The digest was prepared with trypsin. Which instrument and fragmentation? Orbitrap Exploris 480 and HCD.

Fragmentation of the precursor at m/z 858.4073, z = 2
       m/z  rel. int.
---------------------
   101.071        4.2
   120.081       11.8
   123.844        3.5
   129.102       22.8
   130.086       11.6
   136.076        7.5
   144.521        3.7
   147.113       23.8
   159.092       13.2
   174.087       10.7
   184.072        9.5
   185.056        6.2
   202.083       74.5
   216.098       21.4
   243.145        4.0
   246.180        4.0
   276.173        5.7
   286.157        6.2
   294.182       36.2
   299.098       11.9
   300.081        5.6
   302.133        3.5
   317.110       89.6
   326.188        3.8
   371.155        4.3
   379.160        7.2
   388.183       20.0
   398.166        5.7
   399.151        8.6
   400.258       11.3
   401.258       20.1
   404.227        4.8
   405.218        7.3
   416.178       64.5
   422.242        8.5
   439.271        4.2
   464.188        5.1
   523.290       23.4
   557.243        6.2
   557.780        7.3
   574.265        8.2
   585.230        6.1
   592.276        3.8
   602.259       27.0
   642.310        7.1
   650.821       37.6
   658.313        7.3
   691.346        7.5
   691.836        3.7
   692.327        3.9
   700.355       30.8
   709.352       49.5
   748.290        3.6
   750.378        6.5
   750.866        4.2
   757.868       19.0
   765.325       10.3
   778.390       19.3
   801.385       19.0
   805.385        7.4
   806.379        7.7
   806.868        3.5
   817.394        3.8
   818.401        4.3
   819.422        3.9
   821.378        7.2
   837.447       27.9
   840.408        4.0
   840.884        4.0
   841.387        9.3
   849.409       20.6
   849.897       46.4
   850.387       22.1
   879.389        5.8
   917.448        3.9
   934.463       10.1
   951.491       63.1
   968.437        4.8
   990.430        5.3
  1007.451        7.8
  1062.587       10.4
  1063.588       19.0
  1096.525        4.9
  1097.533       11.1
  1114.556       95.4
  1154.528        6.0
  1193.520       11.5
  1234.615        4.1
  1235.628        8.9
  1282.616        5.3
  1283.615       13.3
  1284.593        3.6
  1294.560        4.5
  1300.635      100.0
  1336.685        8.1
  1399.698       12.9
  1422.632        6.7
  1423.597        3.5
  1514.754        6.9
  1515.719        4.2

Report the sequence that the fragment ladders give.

Precursor m/z = 858.4073, charge = 2+, neutral mass = 1714.800 Da.

The y-ion series, read from the C-terminus, with a start of 19.018 (water plus a proton):
y1 147.113: +128.095 = K
y2 294.182: +147.069 = F
y3 422.242: +128.060 = Q
y4 523.290: +101.048 = T
y? 709.352: +186.062 = a gap, perhaps W, or A + D, or E + G
y? 837.447: +128.095 = K
y? 951.491: +114.044 = N
y? 1114.556: +163.065 = Y
y? 1300.635: +186.079 = W
y? 1399.698: +99.063 = V
How far from the last y ion to MH+? 316.11 = an open gap

We read the b series from the N-terminus, starting from a proton (1.007):
b2 202.083: +201.076 = a gap, perhaps N + S
b3 317.110: +115.027 = D
b4 416.178: +99.068 = V
b5 602.259: +186.081 = W
b6 765.325: +163.066 = Y
b8 1007.451: +242.126 = a gap, perhaps E + L/I, or K + N
b? 1193.520: +186.069 = a gap, perhaps W, or A + D, or E + G
b? 1422.632: +229.112 = a gap, perhaps Q + T
From the last b ion up to MH+ less water: 275.16 = a gap, perhaps F + K

Combined: (201.076 Da)DVWYNK(186.069 Da)TQFK. These steps give only the mass of each gap.

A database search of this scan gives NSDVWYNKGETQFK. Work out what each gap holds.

NS weighs 201.075, for the gap of 201.076.
GE weighs 186.064, for the gap of 186.069.
Peptide mass: 1714.795 Da (calculated).

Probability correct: 0.99
Marked peaks: y10 = 1300.64 | y9 = 1114.56 | b3 = 317.11 | b2 = 202.08 | b4 = 416.18 | y8 = 951.49 | y6 = 709.35 | precursor-NH3++ = 849.90 | y10++ = 650.82 | y2 = 294.18 | y11++ = 700.36 | y7 = 837.45 | b5 = 602.26 | y1 = 147.11 | y4 = 523.29 | y1-H2O = 129.10 | precursor-H2O++ = 849.41 | a4 = 388.18 | y13++ = 801.39 | y12++ = 757.87 | y10-NH3 = 1283.62 | immonium W = 159.09 | y11 = 1399.70 | b3-H2O = 299.10 | immonium F = 120.08 | y1-NH3 = 130.09 | b10 = 1193.52 | y9-NH3 = 1097.53 | a2 = 174.09 | b6 = 765.33 | y8-NH3 = 934.46 | b2-H2O = 184.07 | b4-NH3 = 399.15 | y3 = 422.24 | a5 = 574.27 | b8 = 1007.45 | immonium Y = 136.08 | y6-H2O = 691.35 | y3-NH3 = 405.22 | y9++ = 557.78 | y10-NH3++ = 642.31 | b12 = 1422.63 | b2-NH3 = 185.06 | int. VW = 286.16 | b5-NH3 = 585.23 | y2-H2O = 276.17 | b4-H2O = 398.17 | b3-NH3 = 300.08 | y10-H2O = 1282.62 | b8-NH3 = 990.43 | y3-H2O = 404.23 | immonium Q = 101.07 | int. NK = 243.15 | y6-NH3 = 692.33 | y11-NH3++ = 691.84 | b6-NH3 = 748.29 | int. SDV = 302.13